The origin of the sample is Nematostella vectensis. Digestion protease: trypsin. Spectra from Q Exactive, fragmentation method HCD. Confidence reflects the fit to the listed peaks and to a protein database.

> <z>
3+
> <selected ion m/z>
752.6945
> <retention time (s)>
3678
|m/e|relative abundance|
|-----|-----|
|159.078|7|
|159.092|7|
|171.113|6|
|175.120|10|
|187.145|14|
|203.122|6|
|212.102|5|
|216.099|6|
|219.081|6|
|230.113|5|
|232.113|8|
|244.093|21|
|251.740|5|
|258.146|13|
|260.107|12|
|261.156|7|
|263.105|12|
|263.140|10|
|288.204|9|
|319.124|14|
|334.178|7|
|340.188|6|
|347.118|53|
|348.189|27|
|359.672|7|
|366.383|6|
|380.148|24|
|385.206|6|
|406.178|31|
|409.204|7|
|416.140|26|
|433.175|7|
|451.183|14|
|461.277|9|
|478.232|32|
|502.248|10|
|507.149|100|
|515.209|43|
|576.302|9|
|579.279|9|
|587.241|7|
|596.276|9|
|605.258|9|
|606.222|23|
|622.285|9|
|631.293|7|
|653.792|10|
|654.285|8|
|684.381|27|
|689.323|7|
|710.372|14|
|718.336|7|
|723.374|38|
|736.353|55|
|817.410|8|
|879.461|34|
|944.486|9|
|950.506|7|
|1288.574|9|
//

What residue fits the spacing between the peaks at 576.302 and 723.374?
Between the peaks lies a gap of 147.072, matching phenylalanine (F), for which the residue mass is 147.068.

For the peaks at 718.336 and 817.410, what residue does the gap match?
The step is 99.074; valine (V) has residue mass 99.068 and matches it.

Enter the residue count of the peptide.
Its length is 22 residues.

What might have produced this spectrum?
{"GIHGEHSVSTGEDAGVFDISNK": "almost certain, 99%"}

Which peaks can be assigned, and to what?
171.113 is b_2, 244.093 is int(DAG), 261.156 is y_2, 348.189 is y_3, 359.672 is b_7^2, 409.204 is b_8^2, 461.277 is y_4, 576.302 is y_5, 596.276 is b_12^2, 631.293 is b_6, 653.792 is b_13^2, 689.323 is b_14^2, 718.336 is b_7, 723.374 is y_6, 817.410 is b_8, 879.461 is y_8, 950.506 is y_9, 1288.574 is b_13-H2O